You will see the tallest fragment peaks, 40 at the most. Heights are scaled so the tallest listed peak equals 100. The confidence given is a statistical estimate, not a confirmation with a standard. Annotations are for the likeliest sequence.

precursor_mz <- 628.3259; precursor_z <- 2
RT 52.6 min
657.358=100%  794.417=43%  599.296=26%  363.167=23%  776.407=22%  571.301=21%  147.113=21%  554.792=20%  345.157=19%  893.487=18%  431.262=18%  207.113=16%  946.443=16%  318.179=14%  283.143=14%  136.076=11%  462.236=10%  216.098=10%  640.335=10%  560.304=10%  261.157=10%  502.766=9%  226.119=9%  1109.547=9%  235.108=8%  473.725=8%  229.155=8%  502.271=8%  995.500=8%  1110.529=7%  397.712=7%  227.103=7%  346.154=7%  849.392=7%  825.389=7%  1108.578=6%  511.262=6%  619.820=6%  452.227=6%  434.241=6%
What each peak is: 147.113 = y1, 261.157 = y2, 318.179 = y3, 431.262 = y4, 560.304 = y5, 657.358 = y6, 794.417 = y7, 397.712 = y7^2, 893.487 = y8, 1108.578 = y10, 554.792 = y10^2, 235.108 = b2, 363.167 = b3, 462.236 = b4, 599.296 = b5, 825.389 = b7, 995.500 = b9, 1109.547 = b10, 640.335 = y6-NH3, 776.407 = y7-H2O, 502.271 = y9-H2O^2, 502.766 = y9-NH3^2, 345.157 = b3-H2O, 207.113 = a2, 434.241 = a4, 571.301 = a5, 619.820 = precursor-NH3^2, 216.098 = int SQ, 227.103 = int PE, 452.227 = int SQVH
Peptide: FSQVHPELGNK 0.99
Mods: none; Chemical formula: C56H86N16O17; Precursor error: +1.2 ppm; Explained intensity: 84%; Backbone bonds with an ion: 10 of 10; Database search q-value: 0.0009; Peptide ends: one end was not made by the enzyme

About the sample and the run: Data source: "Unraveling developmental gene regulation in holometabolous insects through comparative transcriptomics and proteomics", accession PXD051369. The sample was prepared from Bombyx mori. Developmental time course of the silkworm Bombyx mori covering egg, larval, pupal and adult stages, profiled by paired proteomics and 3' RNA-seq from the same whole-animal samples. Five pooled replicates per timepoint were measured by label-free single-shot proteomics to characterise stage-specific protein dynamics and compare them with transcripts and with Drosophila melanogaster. Recorded for this sample: material: whole animal; time: pupa, day 3 post-pupation; stage: pupa. Proteolysis: trypsin. Recorded with HCD fragmentation (instrument: Orbitrap Exploris 480).